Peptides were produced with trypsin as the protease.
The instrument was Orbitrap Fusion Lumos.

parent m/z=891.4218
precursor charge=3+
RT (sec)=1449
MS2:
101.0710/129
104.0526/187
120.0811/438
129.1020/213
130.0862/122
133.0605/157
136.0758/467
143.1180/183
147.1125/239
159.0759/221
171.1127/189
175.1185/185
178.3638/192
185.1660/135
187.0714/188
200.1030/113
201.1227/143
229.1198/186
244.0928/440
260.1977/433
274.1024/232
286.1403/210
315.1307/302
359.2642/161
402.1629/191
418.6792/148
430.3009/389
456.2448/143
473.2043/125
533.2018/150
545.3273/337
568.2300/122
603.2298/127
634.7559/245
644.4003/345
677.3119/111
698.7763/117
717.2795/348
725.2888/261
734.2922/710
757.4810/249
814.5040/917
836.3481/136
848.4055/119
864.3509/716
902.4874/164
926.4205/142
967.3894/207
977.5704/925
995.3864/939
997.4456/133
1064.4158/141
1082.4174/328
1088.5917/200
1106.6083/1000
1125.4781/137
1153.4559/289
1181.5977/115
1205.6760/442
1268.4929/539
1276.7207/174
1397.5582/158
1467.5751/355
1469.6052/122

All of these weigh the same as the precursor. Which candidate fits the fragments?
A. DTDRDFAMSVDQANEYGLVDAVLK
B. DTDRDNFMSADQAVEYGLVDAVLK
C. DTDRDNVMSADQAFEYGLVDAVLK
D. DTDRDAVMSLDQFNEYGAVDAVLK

Candidate B, DTDRDNFMSADQAVEYGLVDAVLK. Per candidate, the matched b and y ions number 11 for A, 23 for B, 12 for C and 7 for D.

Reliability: firm, 99%
Marked peaks: 1106.6083 -> y(10), 995.3864 -> b(8), 977.5704 -> y(9), 814.5040 -> y(8), 864.3509 -> b(7), 734.2922 -> b(13)++, 1268.4929 -> b(11), 136.0758 -> Y immonium, 1205.6760 -> y(11), 244.0928 -> DQ internal, 120.0811 -> F immonium, 260.1977 -> y(2), 430.3009 -> y(4), 1467.5751 -> b(13), 717.2795 -> b(6), 644.4003 -> y(6), 545.3273 -> y(5), 1082.4174 -> b(9), 315.1307 -> ADQ internal, 1153.4559 -> b(10), 725.2888 -> b(13)-H2O++, 757.4810 -> y(7), 634.7559 -> b(11)++, 147.1125 -> y(1), 274.1024 -> SAD internal, 159.0759 -> SA internal, 129.1020 -> y(1)-H2O, 286.1403 -> VDA internal, 967.3894 -> a(8), 1088.5917 -> y(10)-H2O, 402.1629 -> SADQ internal, 171.1127 -> AV internal, 187.0714 -> AD internal, 104.0526 -> M immonium, 229.1198 -> VE internal, 143.1180 -> AV-CO internal, 1276.7207 -> y(12), 359.2642 -> y(3), 533.2018 -> b(9)-NH3++, 201.1227 -> VE-CO internal, 1064.4158 -> b(9)-H2O, 836.3481 -> a(7), 101.0710 -> Q immonium, 603.2298 -> b(5), 130.0862 -> y(1)-NH3, 568.2300 -> b(10)-H2O++, 698.7763 -> b(12)++, 200.1030 -> QA internal